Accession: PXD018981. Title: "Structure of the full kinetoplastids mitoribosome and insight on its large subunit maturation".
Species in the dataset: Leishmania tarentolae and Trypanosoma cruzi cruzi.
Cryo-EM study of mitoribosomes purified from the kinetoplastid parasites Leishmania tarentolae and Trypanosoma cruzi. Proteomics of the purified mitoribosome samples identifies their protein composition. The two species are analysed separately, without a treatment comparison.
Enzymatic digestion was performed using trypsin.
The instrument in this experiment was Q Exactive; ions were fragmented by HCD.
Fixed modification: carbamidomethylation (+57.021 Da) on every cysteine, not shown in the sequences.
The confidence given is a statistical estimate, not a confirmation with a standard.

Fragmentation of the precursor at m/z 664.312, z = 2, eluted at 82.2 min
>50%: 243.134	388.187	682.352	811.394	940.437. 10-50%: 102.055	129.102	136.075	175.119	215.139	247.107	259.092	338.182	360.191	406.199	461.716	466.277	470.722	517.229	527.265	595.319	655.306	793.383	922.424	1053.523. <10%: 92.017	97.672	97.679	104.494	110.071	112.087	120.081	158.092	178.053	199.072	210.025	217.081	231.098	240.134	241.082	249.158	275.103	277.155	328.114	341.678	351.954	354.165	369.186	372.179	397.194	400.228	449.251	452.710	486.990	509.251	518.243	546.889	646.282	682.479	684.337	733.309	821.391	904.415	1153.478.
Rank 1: (-17.03)-QYLEESEKYR - secure
PTMs: cyclisation to pyroglutamate on the N-terminus; Chemical formula: C59H86N14O21; Theoretical neutral mass: 1326.6092 Da; Intensity explained: 88%; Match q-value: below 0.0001; Protein: Ribosomal protein L11, putative (LtaPh_2722900, A0A640KJI4); Location: 209-218
Labelled peaks: 811.394 = y(6) | 682.352 = y(5) | 940.437 = y(7) | 243.134 = int(LE) | 388.187 = b(3) | 175.119 = y(1) | 466.277 = y(3) | 338.182 = y(2) | 247.107 = a(2) | 595.319 = y(4) | 360.191 = a(3) | 517.229 = b(4) | 527.265 = y(8)++ | 922.424 = y(7)-H2O | 102.055 = imm. E | 259.092 = int(EE) | 793.383 = y(6)-H2O | 461.716 = y(7)-H2O++ | 470.722 = y(7)++ | 1053.523 = y(8) | 215.139 = int(LE-CO) | 655.306 = precursor-H2O++ | 406.199 = y(6)++ | 136.075 = imm. Y | 241.082 = int(EE-H2O) | 275.103 = b(2) | 372.179 = int(LEE) | 231.098 = int(EE-CO) | 397.194 = y(6)-H2O++ | 354.165 = int(LEE-H2O) | 341.678 = y(5)++ | 112.087 = imm. R-NH3 | 217.081 = int(ES) | 249.158 = int(YL-CO) | 449.251 = y(3)-NH3 | 199.072 = int(ES-H2O) | 277.155 = int(YL) | 158.092 = y(1)-NH3 | 733.309 = b(6)